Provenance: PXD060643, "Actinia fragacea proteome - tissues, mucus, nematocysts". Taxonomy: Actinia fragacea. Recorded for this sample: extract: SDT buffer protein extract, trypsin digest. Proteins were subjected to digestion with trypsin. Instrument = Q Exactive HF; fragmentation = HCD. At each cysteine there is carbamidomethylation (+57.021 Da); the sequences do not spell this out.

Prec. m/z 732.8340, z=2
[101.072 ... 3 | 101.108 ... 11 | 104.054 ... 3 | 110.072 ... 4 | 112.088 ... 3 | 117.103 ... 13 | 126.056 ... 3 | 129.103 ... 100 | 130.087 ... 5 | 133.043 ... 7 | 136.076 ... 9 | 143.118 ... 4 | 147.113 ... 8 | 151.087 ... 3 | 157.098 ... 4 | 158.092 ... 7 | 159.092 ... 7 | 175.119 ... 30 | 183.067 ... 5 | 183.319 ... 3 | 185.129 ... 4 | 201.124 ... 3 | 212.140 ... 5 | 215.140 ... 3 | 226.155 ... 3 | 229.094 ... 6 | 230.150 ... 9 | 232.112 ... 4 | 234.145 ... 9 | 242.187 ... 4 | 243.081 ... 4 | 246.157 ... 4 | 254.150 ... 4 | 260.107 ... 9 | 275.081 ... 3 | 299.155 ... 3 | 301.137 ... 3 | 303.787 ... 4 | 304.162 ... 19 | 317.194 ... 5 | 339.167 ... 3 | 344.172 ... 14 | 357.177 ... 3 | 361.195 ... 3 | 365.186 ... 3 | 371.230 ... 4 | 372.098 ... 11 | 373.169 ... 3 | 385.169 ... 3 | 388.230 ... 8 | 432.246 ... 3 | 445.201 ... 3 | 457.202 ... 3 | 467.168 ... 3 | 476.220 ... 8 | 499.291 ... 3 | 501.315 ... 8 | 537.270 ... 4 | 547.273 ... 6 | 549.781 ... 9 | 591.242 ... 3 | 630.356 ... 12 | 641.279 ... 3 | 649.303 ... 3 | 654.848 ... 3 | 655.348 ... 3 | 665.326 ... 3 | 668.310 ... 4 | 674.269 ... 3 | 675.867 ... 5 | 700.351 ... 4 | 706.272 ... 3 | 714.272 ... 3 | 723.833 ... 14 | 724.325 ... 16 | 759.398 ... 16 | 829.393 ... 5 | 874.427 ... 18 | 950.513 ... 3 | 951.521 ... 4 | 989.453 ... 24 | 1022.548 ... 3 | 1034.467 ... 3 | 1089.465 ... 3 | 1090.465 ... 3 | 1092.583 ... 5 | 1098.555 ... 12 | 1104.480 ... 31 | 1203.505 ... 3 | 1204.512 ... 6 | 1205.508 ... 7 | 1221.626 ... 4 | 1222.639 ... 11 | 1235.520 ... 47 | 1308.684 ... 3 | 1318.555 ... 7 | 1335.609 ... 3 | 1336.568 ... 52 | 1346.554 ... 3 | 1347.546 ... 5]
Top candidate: KTMDDDEELAAAR (confidence 99%)
Modifications: none
Elemental formula: C58H97N17O25S
Precursor mass error: -1.9 ppm
Source protein: Uncharacterized protein LOC116287130 isoform X1 (LOC116287130, A0A6P8HAV6)
Precursor neutral mass: 1463.653 Da
Peak labels:
175.12: y1
246.16: y2
317.19: y3
388.23: y4
501.32: y5
630.36: y6
759.40: y7
874.43: y8
989.45: y9
1104.48: y10
1235.52: y11
1336.57: y12
230.15: b2
361.20: b3
476.22: b4
591.24: b5
706.27: b6
158.09: y1-NH3
1318.56: y12-H2O
212.14: b2-H2O
101.11: a1
723.83: p-H2O 2+
724.33: p-NH3 2+
185.13: internal LA
104.05: immonium M
112.09: immonium R-NH3